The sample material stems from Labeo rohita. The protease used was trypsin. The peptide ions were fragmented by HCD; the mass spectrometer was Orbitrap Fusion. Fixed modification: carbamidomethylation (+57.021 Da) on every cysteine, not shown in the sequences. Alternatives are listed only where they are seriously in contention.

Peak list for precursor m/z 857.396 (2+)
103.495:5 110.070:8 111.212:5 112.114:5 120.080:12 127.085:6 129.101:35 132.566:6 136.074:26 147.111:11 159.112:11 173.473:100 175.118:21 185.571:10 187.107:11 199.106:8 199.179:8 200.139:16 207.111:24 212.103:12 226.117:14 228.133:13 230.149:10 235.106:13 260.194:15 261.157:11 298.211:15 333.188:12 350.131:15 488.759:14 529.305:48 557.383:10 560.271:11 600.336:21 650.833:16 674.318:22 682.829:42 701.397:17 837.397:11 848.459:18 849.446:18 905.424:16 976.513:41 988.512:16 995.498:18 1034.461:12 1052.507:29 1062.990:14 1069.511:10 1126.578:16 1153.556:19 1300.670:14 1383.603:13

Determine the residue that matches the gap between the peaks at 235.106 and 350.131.
The match is aspartate (D): gap 115.025, residue mass 115.027.

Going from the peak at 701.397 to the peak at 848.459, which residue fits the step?
They sit 147.062 apart, and that matches phenylalanine (F) (residue mass 147.068).

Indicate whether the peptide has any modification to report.
Yes. Modification(s): oxidation on M8.

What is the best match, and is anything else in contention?
- AYDPNTGM(+15.99)FTAPVTGR, confident

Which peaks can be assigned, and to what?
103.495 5 unassigned
110.070 8 unassigned
111.212 5 unassigned
112.114 5 unassigned
120.080 12 immonium F
127.085 6 unassigned
129.101 35 unassigned
132.566 6 unassigned
136.074 26 immonium Y
147.111 11 unassigned
159.112 11 unassigned
173.473 100 unassigned
175.118 21 y1
185.571 10 unassigned
187.107 11 unassigned
199.106 8 unassigned
199.179 8 unassigned
200.139 16 unassigned
207.111 24 a2
212.103 12 unassigned
226.117 14 unassigned
228.133 13 unassigned
230.149 10 unassigned
235.106 13 b2
260.194 15 unassigned
261.157 11 unassigned
298.211 15 unassigned
333.188 12 y3
350.131 15 b3
488.759 14 unassigned
529.305 48 y5
557.383 10 unassigned
560.271 11 unassigned
600.336 21 y6
650.833 16 y13-CH4SO++
674.318 22 y13-NH3++
682.829 42 y13++
701.397 17 y7
837.397 11 unassigned
848.459 18 y8
849.446 18 unassigned
905.424 16 unassigned
976.513 41 unassigned
988.512 16 y10-CH4SO
995.498 18 y9
1034.461 12 unassigned
1052.507 29 y10
1062.990 14 unassigned
1069.511 10 unassigned
1126.578 16 unassigned
1153.556 19 y11
1300.670 14 unassigned
1383.603 13 unassigned

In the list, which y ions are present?
y1, y3, y5, y6, y7, y8, y9, y10, y11 and y13.